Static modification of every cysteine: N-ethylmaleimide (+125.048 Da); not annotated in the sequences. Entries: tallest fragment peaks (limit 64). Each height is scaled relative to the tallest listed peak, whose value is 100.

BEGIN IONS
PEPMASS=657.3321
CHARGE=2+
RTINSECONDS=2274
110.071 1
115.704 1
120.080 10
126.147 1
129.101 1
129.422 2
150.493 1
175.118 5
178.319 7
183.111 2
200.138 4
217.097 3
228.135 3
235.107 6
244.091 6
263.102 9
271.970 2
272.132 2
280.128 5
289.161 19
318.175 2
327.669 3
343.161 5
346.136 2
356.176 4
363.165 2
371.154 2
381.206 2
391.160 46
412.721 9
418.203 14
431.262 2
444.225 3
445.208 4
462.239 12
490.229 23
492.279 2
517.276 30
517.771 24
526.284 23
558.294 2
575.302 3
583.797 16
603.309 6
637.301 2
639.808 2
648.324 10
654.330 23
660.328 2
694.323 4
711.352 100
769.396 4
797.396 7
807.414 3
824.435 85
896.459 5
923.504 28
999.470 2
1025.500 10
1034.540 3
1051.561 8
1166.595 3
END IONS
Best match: FDQVLGHVENR (almost certain)
Modified residues: none | Elemental formula: C57H88N18O18 | Calculated monoisotopic mass: 1312.6524 Da | Intensity explained: 90% | Cleavages seen: 10 of 10 | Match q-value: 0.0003 | Neutral mass: 1312.650 Da | Stretches of unproven order: none
Fragment annotation:
| m/z | ion |
|---|---|
| 175.118 | y1 |
| 289.161 | y2 |
| 418.203 | y3 |
| 517.276 | y4 |
| 654.330 | y5 |
| 327.669 | y5++ |
| 711.352 | y6 |
| 356.176 | y6++ |
| 824.435 | y7 |
| 412.721 | y7++ |
| 923.504 | y8 |
| 1051.561 | y9 |
| 526.284 | y9++ |
| 1166.595 | y10 |
| 583.797 | y10++ |
| 263.102 | b2 |
| 391.160 | b3 |
| 490.229 | b4 |
| 603.309 | b5 |
| 660.328 | b6 |
| 797.396 | b7 |
| 896.459 | b8 |
| 1025.500 | b9 |
| 272.132 | y2-NH3 |
| 637.301 | y5-NH3 |
| 694.323 | y6-NH3 |
| 807.414 | y7-NH3 |
| 1034.540 | y9-NH3 |
| 517.771 | y9-NH3++ |
| 235.107 | a2 |
| 363.165 | a3 |
| 769.396 | a7 |
| 648.324 | p-H2O++ |
| 200.138 | int QV-CO |
| 228.135 | int QV |
| 244.091 | int DQ |
| 343.161 | int DQV |
| 110.071 | immonium H |
| 120.080 | immonium F |

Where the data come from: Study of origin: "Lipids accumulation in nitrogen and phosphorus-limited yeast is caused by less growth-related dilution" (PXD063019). Organisms in this study: Yarrowia lipolytica and Rhodotorula toruloides. Experimental condition: strain: IFO0880; material: cells; method: label-free data-dependent acquisition, Orbitrap Fusion Lumos. Digestion: trypsin. For these spectra the fragmentation method was HCD.